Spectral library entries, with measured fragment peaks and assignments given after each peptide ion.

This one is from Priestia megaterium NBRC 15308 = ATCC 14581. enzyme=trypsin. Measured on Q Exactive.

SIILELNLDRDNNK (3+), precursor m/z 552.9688
173.128: 100 a2
129.102: 22 y1-H2O
201.123: 21 b2
199.181: 21 internal II-CO
175.119: 17
215.139: 13 internal LE-CO
120.081: 12
243.134: 11 internal LE
227.175: 11 internal II
159.092: 10
128.107: 8
531.304: 7
136.075: 7
646.324: 7 y5
147.113: 7 y1
717.382: 6
195.112: 6
1101.565: 5 y9
232.140: 5
1084.524: 5 y9-NH3
124.039: 5
432.234: 5
130.065: 5
228.134: 4 internal LN
197.128: 4
988.480: 4 y8
356.217: 4 internal ILE
130.086: 4 y1-NH3
158.092: 4
339.165: 4
971.455: 4 y8-NH3
258.123: 4
225.121: 3 internal LE-H2O
715.361: 3
183.112: 3 b2-H2O
902.461: 3
733.383: 3
200.140: 3 internal LN-CO
629.296: 3 y5-NH3
205.064: 3
744.482: 3
744.338: 2
918.446: 2
219.079: 2
551.282: 2 y9++
615.815: 2 y10++
761.349: 2 y6
973.448: 2
375.198: 2 y3
132.080: 2
1550.132: 2
209.091: 2
358.185: 2
970.470: 2 y8-H2O
226.117: 2
956.455: 2
161.073: 2
1083.543: 2 y9-H2O
314.207: 2 b3
704.346: 2
341.217: 2 internal LNL
874.425: 2 y7
361.199: 1
233.164: 1
271.177: 1
185.165: 1
606.798: 1 y10-H2O++
824.654: 1
859.218: 1
856.426: 1 y7-H2O
841.398: 1
569.606: 1
402.294: 1
437.245: 1
401.294: 1
217.136: 1
191.669: 1
227.156: 1
288.201: 1
214.099: 1
244.132: 1 y2-NH3
169.188: 1
155.428: 1
141.066: 1
P(correct): 99%

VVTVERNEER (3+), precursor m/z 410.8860
171.149: 100 a2
175.119: 76 y1
1032.505: 68 y8
86.097: 63
129.102: 49
304.161: 48 y2
173.128: 45 internal VT-CO
325.020: 28
172.072: 23
110.071: 22
1131.569: 22 y9
199.144: 21 b2
300.024: 20
450.211: 19
101.071: 16
587.268: 16
201.123: 16 internal VT
158.092: 15 y1-NH3
815.359: 14 y6-NH3
352.177: 13 y5++
155.045: 13
729.348: 12
240.134: 12
112.087: 12 imm. R-NH3
394.004: 11
494.744: 11
127.050: 11
102.055: 10 imm. E
215.139: 10
183.112: 9 internal VT-H2O
131.081: 9
147.113: 9
130.086: 8
275.171: 8
547.247: 8 y4
116.071: 8
466.232: 7 y7++
578.296: 7
367.041: 7
128.107: 6
159.077: 6
350.158: 6
115.087: 5
246.156: 5
294.140: 5
701.351: 5
349.662: 5
226.155: 5
266.149: 4
557.782: 4 y9-NH3++
532.244: 4
287.135: 4 y2-NH3
113.071: 4
212.103: 4
297.151: 4
232.141: 4
87.055: 4 imm. N
508.241: 4 y8-NH3++
521.751: 3
529.236: 3 y4-H2O
141.065: 3
376.672: 3
758.333: 3
249.098: 3
235.119: 3
243.134: 3
686.317: 3 y5-NH3
155.118: 3
399.209: 2
200.102: 2
85.672: 2
130.096: 2
86.038: 2
104.162: 2
86.092: 1
P(correct): 99%

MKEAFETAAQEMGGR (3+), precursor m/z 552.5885
712.324: 100
175.119: 88 y1
120.081: 87 imm. F
420.201: 87 y4
365.181: 69
549.244: 60 y5
289.162: 49 y3
383.192: 49
207.113: 46
625.294: 45
478.225: 42
308.160: 41
660.276: 39 y6-NH3
659.289: 37 y6-H2O
748.340: 36 y7
576.328: 33
129.102: 33
647.365: 31
677.305: 30 y6
158.092: 29 y1-NH3
337.187: 26
265.031: 25
694.311: 24
531.232: 24 y5-H2O
946.427: 21
228.097: 21
141.066: 19
819.375: 17 y8
859.393: 17
183.076: 17
505.293: 17
210.087: 16
159.077: 16
200.103: 15
377.179: 15
131.081: 14
272.135: 14 y3-NH3
525.303: 14
171.113: 13
197.129: 13
235.108: 13
115.087: 12
760.457: 12
326.169: 12
167.081: 11
213.087: 11
143.118: 10
928.416: 10
403.174: 10 y4-NH3
339.167: 9
378.114: 9
277.117: 9
215.114: 9 y2-NH3
145.097: 9
311.172: 9
360.150: 8
173.092: 8
380.729: 8
237.036: 8
260.142: 8 b2
212.103: 8
288.667: 8
116.071: 7
240.098: 7
143.081: 7
607.287: 7 b5
232.140: 6 y2
1024.471: 6
195.076: 6
191.118: 6
423.199: 6
228.134: 5
225.123: 5
198.087: 5
219.112: 5
201.999: 5
249.123: 5
201.087: 5
461.199: 5
155.081: 5
130.050: 5
908.416: 5 b8
460.220: 5 b4
434.253: 5
238.119: 4
440.215: 4
182.092: 4
129.066: 4
189.102: 4
172.108: 4
127.087: 4
162.091: 4
468.279: 4
185.129: 4
841.381: 4
160.076: 4
229.130: 3
496.275: 3
672.303: 3
157.108: 3 y1-H2O
P(correct): 99%